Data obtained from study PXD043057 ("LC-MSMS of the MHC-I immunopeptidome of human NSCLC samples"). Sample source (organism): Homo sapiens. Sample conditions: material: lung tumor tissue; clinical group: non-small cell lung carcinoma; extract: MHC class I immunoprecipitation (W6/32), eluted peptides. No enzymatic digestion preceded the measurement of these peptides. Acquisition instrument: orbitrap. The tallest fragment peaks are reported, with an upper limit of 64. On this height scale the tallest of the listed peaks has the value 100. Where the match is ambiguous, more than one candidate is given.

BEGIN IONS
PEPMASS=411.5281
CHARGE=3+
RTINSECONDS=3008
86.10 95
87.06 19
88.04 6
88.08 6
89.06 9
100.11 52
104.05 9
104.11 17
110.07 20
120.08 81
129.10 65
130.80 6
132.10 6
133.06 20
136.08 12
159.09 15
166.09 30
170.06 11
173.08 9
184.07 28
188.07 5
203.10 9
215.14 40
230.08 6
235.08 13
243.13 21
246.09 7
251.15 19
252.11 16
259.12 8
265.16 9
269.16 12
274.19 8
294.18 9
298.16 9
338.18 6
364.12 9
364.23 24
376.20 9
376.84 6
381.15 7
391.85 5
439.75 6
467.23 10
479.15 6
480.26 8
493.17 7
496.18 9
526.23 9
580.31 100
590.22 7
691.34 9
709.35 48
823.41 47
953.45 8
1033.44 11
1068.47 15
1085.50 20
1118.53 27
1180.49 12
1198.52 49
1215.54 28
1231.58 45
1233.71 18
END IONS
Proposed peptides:
1. NHEDKEWKF (0.99)
Calculated mass: 1231.5622 Da
Precursor mass error: +0.2 ppm
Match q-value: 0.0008
From protein: Short transient receptor potential channel 1 (TRPC1, P48995)
Position in protein: 654-662
Organism: Homo sapiens
Precursor neutral mass: 1231.562 Da
Stretches of unproven order: K5-E6
Fragment assignments: 166.09 -> y1, 294.18 -> y2, 480.26 -> y3, 1118.53 -> y8, 252.11 -> b2, 381.15 -> b3, 496.18 -> b4, 235.08 -> b2-17, 364.12 -> b3-17, 479.15 -> b4-17, 87.06 -> a1, 88.04 -> immonium D, 110.07 -> immonium H, 120.08 -> immonium F, 159.09 -> immonium W